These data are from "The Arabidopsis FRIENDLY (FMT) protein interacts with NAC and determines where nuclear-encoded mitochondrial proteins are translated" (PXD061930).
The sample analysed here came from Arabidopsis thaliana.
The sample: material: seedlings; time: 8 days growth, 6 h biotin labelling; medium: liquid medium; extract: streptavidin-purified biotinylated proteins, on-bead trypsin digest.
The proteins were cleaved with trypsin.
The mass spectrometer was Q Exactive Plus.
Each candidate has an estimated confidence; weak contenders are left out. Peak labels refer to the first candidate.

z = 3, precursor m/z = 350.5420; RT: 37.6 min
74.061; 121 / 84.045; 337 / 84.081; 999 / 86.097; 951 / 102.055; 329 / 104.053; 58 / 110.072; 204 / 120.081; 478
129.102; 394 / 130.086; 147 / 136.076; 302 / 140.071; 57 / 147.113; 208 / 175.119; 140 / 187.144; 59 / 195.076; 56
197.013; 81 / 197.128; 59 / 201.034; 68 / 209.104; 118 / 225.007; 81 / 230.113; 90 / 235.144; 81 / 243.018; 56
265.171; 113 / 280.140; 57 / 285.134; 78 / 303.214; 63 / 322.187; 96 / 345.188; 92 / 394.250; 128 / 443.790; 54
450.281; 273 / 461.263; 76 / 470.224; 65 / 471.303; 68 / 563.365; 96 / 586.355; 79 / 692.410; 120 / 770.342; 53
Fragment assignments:
  147.113 y1+ +K
  74.061 y1++
  303.214 y2+ +R
  450.281 y3+ +F
  563.365 y4+ +I
  692.410 y5+ +E
  461.263 y7++ +TQ
  129.102 y1-H2O+
  130.086 y1-NH3+
  470.224 b4-NH3+
  84.045 immonium E-H2O
  84.081 immonium K-NH3
  86.097 immonium L/I
  102.055 immonium E
  120.081 immonium F
Sequences that fit:
1. KTQEIFRK 99%
Elemental formula: C47H80N14O13; Intensity explained: 67%; Cleavages seen: 6 of 7; Measured neutral mass: 1048.604 Da